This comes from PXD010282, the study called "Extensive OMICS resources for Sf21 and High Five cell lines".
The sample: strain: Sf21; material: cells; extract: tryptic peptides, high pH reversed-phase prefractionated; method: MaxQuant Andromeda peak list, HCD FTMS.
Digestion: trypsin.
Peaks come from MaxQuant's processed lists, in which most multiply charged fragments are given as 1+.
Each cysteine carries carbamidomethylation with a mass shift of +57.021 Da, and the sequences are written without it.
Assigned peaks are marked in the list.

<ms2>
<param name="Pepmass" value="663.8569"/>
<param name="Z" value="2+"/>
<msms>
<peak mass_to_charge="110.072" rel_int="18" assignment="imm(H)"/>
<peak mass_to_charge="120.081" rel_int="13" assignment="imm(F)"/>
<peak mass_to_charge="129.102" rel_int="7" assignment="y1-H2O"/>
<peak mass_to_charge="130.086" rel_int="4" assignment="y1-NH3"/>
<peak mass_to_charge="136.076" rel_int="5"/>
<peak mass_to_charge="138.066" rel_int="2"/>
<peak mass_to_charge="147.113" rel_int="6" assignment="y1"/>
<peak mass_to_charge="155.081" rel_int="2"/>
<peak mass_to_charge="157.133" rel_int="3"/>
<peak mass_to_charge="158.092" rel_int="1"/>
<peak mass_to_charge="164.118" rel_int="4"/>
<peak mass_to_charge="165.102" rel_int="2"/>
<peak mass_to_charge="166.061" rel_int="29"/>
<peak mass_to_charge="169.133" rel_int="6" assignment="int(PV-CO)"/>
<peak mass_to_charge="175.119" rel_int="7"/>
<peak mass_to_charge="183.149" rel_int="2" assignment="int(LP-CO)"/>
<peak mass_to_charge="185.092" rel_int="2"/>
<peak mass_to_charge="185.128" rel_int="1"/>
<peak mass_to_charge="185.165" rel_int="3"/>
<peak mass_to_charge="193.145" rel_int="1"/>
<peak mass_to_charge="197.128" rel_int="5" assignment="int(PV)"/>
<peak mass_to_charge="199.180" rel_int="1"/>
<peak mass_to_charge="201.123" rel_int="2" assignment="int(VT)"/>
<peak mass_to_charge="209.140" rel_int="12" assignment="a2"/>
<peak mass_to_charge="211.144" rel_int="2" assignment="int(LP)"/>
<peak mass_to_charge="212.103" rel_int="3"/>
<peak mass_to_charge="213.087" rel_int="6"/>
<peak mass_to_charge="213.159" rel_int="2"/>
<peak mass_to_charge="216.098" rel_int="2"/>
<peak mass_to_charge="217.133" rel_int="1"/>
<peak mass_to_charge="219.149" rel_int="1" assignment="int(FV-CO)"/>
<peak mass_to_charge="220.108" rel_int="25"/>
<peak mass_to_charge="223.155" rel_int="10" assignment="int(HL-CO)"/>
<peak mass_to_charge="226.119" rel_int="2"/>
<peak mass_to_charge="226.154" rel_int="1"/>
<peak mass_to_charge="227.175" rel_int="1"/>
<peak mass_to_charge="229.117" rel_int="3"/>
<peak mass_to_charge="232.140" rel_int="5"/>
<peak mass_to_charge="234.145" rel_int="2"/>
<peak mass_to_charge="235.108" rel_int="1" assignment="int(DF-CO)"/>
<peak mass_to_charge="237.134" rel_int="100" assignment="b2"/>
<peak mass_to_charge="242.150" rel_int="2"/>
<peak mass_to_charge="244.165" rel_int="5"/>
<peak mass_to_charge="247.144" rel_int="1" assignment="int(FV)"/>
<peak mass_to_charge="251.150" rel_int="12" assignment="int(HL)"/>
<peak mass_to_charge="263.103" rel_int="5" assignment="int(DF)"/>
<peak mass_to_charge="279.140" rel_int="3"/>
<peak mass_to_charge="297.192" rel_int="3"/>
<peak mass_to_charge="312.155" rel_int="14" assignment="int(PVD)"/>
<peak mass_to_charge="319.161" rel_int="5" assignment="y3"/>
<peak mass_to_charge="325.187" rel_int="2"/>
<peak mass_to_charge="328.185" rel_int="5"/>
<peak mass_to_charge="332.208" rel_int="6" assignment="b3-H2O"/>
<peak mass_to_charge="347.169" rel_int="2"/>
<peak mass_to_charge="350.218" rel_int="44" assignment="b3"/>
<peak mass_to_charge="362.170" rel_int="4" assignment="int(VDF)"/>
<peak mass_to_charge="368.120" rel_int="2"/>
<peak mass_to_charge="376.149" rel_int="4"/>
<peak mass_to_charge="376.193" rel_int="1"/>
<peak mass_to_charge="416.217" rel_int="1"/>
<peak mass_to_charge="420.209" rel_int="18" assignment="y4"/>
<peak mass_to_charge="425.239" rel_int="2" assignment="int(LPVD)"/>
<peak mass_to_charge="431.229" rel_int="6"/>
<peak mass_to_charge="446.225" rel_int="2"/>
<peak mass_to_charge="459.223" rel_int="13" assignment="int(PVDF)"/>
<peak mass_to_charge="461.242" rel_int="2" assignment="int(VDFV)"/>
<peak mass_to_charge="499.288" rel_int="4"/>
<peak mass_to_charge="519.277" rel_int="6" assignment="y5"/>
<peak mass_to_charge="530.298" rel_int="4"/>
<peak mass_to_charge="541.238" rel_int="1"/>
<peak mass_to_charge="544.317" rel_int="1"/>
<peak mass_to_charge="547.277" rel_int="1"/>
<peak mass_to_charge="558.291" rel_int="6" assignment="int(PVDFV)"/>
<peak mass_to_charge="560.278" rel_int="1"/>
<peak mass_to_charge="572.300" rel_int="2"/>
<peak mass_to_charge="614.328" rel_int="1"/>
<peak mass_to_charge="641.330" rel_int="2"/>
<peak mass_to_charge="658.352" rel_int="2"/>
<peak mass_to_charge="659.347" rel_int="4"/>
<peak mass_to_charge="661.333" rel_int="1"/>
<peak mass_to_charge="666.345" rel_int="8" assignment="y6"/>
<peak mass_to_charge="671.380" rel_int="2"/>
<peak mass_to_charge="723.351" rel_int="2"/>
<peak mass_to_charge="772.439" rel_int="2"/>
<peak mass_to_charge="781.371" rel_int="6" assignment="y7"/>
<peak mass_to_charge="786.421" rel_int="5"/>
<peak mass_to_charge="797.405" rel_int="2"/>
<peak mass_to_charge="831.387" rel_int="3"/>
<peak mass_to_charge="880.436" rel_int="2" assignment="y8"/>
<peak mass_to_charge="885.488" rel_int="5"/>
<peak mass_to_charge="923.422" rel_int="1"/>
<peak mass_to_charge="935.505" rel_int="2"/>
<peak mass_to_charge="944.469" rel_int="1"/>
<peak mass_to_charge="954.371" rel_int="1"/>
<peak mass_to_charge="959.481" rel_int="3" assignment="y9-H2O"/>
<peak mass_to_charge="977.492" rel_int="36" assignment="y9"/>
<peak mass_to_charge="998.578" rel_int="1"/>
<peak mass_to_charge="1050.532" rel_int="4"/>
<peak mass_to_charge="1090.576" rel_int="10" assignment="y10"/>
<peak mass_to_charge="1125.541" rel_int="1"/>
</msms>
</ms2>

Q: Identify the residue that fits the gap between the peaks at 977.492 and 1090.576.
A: Here the gap is 113.084, a match for leucine or isoleucine (L/I) with its residue mass of 113.084.

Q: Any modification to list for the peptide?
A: No modifications to list.

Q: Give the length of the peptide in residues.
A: Peptide length = 12 residues.

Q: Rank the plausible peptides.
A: VHLPVDFVTGDK (prob. 99%)